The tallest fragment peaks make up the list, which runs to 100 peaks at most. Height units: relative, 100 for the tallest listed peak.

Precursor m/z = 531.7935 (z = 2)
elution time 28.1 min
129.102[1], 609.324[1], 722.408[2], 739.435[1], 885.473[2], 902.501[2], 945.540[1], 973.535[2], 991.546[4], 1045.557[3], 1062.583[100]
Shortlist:
1. RRNQAIYAA	high
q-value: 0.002 | Protein match: Lariat debranching enzyme (DBR1, Q9UK59) | Organism: Homo sapiens | Measured neutral mass: 1061.572 Da
Peaks accounted for:
  739.435 b(6)
  902.501 b(7) +Y
  973.535 b(8) +A
  609.324 b(5)-NH3
  722.408 b(6)-NH3
  885.473 b(7)-NH3
  945.540 a(8)
  1062.583 precursor

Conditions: Sample species: Homo sapiens. Conditions of this sample: strain: ECN90 beta-cell line; material: pancreatic beta cells; treatment: interferon-alpha; fraction: even HPLC fractions pool. No enzymatic digestion preceded the measurement of these peptides. The data come from Q Exactive HF.